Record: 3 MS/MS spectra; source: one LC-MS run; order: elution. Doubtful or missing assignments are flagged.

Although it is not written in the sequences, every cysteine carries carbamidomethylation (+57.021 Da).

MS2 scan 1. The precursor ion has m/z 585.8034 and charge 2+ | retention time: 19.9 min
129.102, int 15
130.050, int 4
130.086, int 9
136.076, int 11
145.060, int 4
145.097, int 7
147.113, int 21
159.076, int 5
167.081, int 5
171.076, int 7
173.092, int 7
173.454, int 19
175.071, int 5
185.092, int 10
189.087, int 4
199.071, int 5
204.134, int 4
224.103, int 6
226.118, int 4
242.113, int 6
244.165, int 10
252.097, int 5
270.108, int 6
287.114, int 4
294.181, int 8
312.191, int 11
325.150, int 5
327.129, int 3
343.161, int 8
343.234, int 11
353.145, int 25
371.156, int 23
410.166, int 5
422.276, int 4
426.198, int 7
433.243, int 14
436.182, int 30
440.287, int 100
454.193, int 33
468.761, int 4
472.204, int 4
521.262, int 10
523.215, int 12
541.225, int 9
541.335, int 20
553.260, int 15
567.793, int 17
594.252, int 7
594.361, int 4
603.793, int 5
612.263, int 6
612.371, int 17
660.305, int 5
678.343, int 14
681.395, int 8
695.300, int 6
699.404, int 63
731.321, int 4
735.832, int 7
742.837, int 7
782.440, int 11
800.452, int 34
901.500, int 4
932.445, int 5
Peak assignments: none
Sequences that fit: no reliable match

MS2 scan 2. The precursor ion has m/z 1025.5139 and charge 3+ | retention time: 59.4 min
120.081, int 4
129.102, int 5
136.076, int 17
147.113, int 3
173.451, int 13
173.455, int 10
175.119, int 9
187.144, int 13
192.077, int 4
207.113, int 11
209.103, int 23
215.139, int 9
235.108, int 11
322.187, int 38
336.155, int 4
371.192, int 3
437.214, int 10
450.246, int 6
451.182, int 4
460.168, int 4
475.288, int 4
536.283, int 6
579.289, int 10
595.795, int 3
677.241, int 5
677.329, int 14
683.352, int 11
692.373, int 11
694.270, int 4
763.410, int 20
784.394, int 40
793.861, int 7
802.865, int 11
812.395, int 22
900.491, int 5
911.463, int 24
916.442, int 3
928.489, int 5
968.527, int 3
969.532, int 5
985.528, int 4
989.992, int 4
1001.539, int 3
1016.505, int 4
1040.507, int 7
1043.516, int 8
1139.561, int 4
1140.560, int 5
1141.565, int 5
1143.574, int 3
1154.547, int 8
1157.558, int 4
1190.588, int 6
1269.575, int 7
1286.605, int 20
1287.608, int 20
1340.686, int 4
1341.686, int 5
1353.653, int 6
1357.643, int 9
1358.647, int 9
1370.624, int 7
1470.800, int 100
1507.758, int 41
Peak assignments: none
Sequences that fit: not identified

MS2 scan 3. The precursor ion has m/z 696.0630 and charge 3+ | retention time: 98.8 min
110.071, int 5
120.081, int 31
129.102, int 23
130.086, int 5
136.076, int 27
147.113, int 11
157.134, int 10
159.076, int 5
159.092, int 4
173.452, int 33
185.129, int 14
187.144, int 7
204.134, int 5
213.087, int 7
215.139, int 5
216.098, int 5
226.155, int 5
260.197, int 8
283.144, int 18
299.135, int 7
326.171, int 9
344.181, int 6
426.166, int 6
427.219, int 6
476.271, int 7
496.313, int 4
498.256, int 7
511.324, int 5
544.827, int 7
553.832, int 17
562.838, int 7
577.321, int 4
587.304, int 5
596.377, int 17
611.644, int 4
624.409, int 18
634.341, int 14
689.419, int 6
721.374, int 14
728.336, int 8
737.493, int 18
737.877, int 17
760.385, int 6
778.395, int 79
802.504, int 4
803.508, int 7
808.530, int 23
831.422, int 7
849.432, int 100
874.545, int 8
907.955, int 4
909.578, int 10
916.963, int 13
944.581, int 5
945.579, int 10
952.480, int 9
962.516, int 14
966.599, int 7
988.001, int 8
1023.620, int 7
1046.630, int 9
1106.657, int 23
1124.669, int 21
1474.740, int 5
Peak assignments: none
Sequences that fit: no confident match

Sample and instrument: The study covers Sulfurospirillum multivorans and Sulfurospirillum cavolei NBRC 109482. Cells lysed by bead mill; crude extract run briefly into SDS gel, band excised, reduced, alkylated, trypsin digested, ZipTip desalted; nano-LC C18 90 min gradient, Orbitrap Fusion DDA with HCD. Sample details: material: cells; extract: crude extract, short SDS gel cleanup. Protease used: trypsin. How were the spectra acquired? On Orbitrap Fusion, using HCD.